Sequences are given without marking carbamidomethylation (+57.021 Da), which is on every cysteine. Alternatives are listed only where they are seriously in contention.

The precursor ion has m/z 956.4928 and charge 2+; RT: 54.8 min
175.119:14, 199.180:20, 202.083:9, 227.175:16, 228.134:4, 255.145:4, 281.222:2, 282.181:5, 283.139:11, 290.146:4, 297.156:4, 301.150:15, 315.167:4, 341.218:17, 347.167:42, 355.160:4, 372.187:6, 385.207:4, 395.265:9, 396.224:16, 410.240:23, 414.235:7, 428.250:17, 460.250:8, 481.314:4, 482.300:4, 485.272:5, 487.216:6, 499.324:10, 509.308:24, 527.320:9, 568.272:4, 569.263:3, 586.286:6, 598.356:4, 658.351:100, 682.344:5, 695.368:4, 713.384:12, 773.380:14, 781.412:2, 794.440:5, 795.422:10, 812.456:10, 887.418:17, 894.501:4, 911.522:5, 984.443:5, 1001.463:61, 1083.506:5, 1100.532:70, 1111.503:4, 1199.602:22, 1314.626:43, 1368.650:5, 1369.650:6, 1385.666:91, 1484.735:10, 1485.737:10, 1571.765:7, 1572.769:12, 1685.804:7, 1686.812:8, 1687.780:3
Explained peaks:
y1: 175.12
y2: 290.15
y3: 347.17
y4: 460.25
y6: 658.35
y7: 773.38
y8: 887.42
y9: 1001.46
y10: 1100.53
y11: 1199.60
y12: 1314.63
y13: 1385.67
y14: 1484.74
y15: 1571.77
y16: 1685.80
b2: 227.18
b3: 341.22
b4: 428.25
b5: 527.32
b6: 598.36
b7: 713.38
b8: 812.46
b9: 911.52
y9-NH3: 984.44
y10-NH3: 1083.51
y13-NH3: 1368.65
b4-H2O: 410.24
b5-H2O: 509.31
b7-H2O: 695.37
b8-H2O: 794.44
b8-NH3: 795.42
b9-NH3: 894.50
a2: 199.18
a5: 499.32
NS internal: 202.08
IN internal: 228.13
NSV-H2O internal: 283.14
INS-H2O internal: 297.16
NSV internal: 301.15
INS internal: 315.17
NSVA internal: 372.19
VADV internal: 385.21
INSV internal: 414.24
y13-NH3 isotope: 1369.65
y14 isotope: 1485.74
y15 isotope: 1572.77
y16 isotope: 1686.81
What it could be:
1. LINSVADVVNNDPTIGDR	almost certain
Modified residues: none | Calculated monoisotopic mass: 1910.9698 Da | Error: +0.7 ppm | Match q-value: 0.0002

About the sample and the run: The sample originates from Synechocystis sp. PCC 6803 substr. GT-S. Conditions of this sample: treatment: BS3 chemical cross-linking. Cleavage enzyme: trypsin. Which instrument? Q Exactive HF.